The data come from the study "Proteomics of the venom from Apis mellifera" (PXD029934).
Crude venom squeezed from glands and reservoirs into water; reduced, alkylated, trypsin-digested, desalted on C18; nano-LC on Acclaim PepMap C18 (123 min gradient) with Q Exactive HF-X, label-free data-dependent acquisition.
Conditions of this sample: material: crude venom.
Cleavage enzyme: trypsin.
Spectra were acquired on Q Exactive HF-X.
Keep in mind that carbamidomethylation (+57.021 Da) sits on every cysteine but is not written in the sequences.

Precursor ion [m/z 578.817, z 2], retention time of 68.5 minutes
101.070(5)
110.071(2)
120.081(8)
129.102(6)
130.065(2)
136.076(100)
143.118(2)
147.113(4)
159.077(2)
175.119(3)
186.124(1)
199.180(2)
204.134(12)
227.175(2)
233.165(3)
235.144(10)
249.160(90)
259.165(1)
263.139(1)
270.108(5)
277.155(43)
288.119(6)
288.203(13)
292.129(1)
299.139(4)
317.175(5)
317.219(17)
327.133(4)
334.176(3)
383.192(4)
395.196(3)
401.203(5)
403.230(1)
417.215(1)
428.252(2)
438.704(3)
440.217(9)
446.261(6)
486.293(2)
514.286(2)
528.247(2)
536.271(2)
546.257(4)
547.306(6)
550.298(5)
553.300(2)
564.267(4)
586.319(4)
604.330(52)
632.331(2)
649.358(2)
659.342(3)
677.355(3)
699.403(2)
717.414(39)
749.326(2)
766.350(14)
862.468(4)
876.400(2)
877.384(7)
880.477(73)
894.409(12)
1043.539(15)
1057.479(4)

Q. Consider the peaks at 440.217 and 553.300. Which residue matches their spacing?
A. Gap: 113.083 | Match: leucine or isoleucine (L/I) | Residue mass: 113.084

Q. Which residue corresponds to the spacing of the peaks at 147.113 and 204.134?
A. It works out to 57.021, which fits glycine (G) (residue mass 57.021).

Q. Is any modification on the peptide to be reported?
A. None to report.

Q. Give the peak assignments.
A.
129.10,y1-H2O
136.08,imm(Y)
147.11,y1
159.08,int(GT)
186.12,y2-H2O
204.13,y2
249.16,a2
270.11,int(GTE-H2O)
277.16,b2
288.12,int(GTE)
299.14,int(YY-CO)
317.22,y3
327.13,int(YY)
334.18,int(YLG)
401.20,int(LGTE)
428.25,y4-H2O
440.22,b3
446.26,y4
547.31,y5
553.30,b4
586.32,y6-H2O
604.33,y6
699.40,y7-H2O
717.41,y7
862.47,y8-H2O
880.48,y8
1043.54,y9

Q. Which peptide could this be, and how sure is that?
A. LYYLGTELGK - almost certain

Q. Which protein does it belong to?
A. Venom dipeptidyl peptidase 4 (B2D0J4), residues 422 to 431; the same sequence is also encoded elsewhere (other genes: 2).

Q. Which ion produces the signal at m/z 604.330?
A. Ion y6 is the peak at m/z 604.330: the last 6 residues (GTELGK), charge 1+.